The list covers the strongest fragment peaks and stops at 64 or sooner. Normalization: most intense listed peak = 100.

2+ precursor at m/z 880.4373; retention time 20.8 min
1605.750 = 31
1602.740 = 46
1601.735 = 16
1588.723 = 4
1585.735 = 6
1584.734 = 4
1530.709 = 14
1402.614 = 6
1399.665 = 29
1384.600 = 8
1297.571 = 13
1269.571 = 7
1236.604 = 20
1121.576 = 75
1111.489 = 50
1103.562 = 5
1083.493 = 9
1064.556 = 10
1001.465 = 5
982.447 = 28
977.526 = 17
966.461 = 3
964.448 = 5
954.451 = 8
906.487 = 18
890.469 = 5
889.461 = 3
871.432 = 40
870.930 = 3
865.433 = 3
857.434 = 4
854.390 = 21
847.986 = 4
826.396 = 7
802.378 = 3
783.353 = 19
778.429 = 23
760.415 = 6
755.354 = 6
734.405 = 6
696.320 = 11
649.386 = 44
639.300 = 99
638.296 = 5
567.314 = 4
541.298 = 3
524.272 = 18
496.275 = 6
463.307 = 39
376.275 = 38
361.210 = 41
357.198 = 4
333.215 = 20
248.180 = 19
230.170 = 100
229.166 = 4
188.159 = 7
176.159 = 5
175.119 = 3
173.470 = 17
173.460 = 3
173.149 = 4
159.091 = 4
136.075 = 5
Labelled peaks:
mz,ion
136.075,Y immonium
159.091,W immonium
230.170,intact tag
333.215,a1
361.210,b1
376.275,y1
463.307,y2
496.275,a2
524.272,b2
639.300,b3
649.386,y3
696.320,b4
755.354,a5
760.415,y4-H2O
778.429,y4
783.353,b5
826.396,a6
854.390,b6
871.432,parent-H2O++
889.461,y5-NH3
906.487,y5
954.451,a7
977.526,y6
982.447,b7
1064.556,y7
1083.493,a8
1103.562,y8-H2O
1111.489,b8
1121.576,y8
1236.604,y9
1269.571,a9
1297.571,b9
1384.600,b10
1399.665,y10
Assignment: (+229.16)-MYDGSAQEWSK(+229.16), probability 99%
Precursor mass error: -3.0 ppm; Explained intensity: 77%; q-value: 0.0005; From protein: Rhodanese domain-containing protein (CTHT_0072010, G0SFT0); Location: 316-326; Protein's organism: Chaetomium thermophilum; Order not fixed by the main ion series: none

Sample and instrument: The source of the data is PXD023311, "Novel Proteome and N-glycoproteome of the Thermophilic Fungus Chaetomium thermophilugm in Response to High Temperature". Taxonomy: Thermochaetoides thermophila. The sample: strain: CGMCC 3.17990; material: mycelium; medium: CCM medium; time: 3 days growth; temperature: 30, 50 and 55 °C mixed in one TMT set; fraction: 16. Proteins were proteolysed with trypsin. Instrument used: Q Exactive Plus. Fragmentation used: HCD.